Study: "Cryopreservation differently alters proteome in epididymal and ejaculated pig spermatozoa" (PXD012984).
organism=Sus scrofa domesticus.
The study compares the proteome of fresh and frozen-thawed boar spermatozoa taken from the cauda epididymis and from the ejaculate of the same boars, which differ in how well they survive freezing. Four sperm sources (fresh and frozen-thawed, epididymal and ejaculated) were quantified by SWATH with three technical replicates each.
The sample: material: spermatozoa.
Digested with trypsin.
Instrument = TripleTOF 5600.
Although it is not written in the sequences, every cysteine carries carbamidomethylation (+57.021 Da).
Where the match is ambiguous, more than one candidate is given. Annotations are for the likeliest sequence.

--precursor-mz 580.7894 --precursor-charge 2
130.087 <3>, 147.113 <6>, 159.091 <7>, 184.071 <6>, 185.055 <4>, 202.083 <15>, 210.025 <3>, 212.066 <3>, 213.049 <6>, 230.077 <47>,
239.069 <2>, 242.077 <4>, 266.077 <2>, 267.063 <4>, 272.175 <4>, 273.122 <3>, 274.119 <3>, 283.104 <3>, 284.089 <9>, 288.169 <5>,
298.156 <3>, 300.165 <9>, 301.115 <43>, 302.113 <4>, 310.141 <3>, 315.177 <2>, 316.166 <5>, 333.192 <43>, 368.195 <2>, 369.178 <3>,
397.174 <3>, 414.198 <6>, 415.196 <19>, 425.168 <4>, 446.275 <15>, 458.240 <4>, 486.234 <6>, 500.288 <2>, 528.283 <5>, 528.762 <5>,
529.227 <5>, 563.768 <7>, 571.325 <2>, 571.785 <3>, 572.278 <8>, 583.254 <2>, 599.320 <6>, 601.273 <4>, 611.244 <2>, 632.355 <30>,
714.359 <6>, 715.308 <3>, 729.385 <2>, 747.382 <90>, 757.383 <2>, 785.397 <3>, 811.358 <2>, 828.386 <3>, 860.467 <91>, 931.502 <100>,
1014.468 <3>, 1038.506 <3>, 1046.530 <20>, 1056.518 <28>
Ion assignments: 130.087 y1-17, 147.113 y1, 159.091 immonium W, 202.083 a2, 212.066 b2-18, 213.049 b2-17, 230.077 b2, 273.122 a3, 274.119 DW-28 internal, 283.104 b3-18, 284.089 b3-17, 301.115 b3, 302.113 DW internal, 316.166 y2-17, 333.192 y2, 397.174 b4-17, 414.198 b4, 415.196 LDW internal, 446.275 y3, 486.234 ALDW internal, 528.283 LDWL internal, 529.227 b5, 571.785 parent-18^2, 572.278 parent-17^2, 601.273 DWLW internal, 632.355 y4, 715.308 b6, 747.382 y5, 811.358 b7-17, 828.386 b7, 860.467 y6, 931.502 y7, 1014.468 b8, 1046.530 y8
Suggested sequence: NDALDWLWK
Estimated probability: 0.99
Molecular formula: C55H77N13O15 | Calculated monoisotopic mass: 1159.5662 Da | Error: -1.7 ppm | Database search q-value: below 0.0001 | Protein: Hyaluronidase (SPAM1, A0A8D0XRK2) | Observed mass: 1159.564 Da